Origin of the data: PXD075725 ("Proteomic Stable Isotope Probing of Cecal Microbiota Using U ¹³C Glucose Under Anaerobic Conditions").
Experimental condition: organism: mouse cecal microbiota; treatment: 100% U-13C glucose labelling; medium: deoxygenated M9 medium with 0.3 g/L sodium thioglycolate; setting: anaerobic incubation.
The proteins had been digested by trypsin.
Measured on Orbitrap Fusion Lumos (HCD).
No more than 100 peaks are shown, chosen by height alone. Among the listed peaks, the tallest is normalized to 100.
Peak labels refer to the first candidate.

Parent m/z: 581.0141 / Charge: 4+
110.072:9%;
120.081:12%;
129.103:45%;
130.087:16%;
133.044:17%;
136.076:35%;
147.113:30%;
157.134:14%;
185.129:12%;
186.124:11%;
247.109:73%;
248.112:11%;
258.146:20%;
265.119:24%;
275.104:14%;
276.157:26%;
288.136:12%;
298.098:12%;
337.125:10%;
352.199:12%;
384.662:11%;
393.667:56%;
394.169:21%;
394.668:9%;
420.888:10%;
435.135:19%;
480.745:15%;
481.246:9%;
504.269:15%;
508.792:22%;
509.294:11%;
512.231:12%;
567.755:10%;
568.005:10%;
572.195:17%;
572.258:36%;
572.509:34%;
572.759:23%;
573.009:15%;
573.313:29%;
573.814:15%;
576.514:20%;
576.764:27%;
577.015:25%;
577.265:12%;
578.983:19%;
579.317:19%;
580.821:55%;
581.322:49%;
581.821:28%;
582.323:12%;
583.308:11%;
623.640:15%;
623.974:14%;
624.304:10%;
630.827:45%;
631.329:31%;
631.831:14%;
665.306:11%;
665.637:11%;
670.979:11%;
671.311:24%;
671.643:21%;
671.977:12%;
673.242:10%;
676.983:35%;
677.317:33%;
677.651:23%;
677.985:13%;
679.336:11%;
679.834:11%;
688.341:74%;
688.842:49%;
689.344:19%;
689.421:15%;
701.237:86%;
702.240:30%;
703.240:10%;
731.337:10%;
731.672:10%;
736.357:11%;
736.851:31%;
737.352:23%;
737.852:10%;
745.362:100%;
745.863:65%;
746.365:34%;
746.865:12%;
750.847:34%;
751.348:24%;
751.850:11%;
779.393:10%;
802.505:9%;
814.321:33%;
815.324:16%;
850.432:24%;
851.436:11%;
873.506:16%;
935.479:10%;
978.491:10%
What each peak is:
- 147.113: y1
- 276.157: y2
- 504.269: y4
- 508.792: y8++
- 573.313: y9++
- 630.827: y10++
- 420.888: y10+++
- 688.341: y11++
- 745.362: y12++
- 623.640: y15+++
- 676.983: y16+++
- 731.337: y17+++
- 129.103: y1-H2O
- 130.087: y1-NH3
- 258.146: y2-H2O
- 679.336: y11-H2O++
- 736.357: y12-H2O++
- 736.851: y12-NH3++
- 275.104: b2-H2O
- 435.135: b3-H2O
- 572.195: b4-H2O
- 701.237: b5-H2O
- 814.321: b6-H2O
- 265.119: a2
- 576.514: parent-H2O++++
- 576.764: parent-NH3++++
- 298.098: internal C[+57.0215]H
- 110.072: imm H
- 133.044: imm C(cam)
- 136.076: imm Y
- 509.294: y8++ iso1
- 573.814: y9++ iso1
- 577.015: parent-NH3++++ iso1
- 577.265: parent-NH3++++ iso2
- 623.974: y15+++ iso1
- 624.304: y15+++ iso2
- 631.329: y10++ iso1
- 631.831: y10++ iso2
- 677.317: y16+++ iso1
- 677.651: y16+++ iso2
- 677.985: y16+++ iso3
- 679.834: y11-H2O++ iso1
- 688.842: y11++ iso1
- 689.344: y11++ iso2
- 702.240: b5-H2O iso1
- 703.240: b5-H2O iso2
- 731.672: y17+++ iso1
- 737.352: y12-NH3++ iso1
- 737.852: y12-NH3++ iso2
- 745.863: y12++ iso1
- 746.365: y12++ iso2
- 746.865: y12++ iso3
- 815.324: b6-H2O iso1
Plausible peptides:
  EYC[+57.0215]HEINDDELRKDVEEK (0.99)
PTMs: carbamidomethylation on C3; Error: -0.2 ppm; Explained intensity: 60%; Backbone bonds with an ion: 11 of 17; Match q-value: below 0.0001; Residues the ladder does not order: H4-I6, L11-D14, V15-E16